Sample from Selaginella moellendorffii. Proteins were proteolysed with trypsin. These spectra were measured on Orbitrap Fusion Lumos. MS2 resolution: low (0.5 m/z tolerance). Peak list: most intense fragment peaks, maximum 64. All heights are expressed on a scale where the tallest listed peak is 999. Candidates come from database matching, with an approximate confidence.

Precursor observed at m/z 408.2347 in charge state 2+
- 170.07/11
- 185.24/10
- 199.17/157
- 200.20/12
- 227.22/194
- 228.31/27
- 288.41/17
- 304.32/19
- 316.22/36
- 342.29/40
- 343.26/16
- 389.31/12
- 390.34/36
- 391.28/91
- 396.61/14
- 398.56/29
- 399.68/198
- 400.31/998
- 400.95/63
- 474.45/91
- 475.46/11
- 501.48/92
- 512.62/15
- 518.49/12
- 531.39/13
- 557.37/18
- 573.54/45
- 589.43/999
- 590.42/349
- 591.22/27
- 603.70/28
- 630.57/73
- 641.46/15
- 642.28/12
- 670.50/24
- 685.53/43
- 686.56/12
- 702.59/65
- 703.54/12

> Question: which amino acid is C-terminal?
Arginine, R.

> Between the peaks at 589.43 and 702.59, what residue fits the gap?
The match is leucine or isoleucine (L/I): gap 113.16, residue mass 113.08.

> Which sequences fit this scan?
1. LLDGLER	98%

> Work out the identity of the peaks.
589.43	y_5
590.42	y_5 iso1
399.68	p-H2O^2+
227.22	b_2
199.17	a_2
474.45	y_4
702.59	y_6
685.53	y_6-NH3
342.29	b_3
703.54	y_6 iso1
686.56	y_6-NH3 iso1
475.46	y_4 iso1

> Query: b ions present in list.
b2 and b3.

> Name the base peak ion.
m/z 589.43 is y_5: the last 5 residues (DGLER), charge 1+.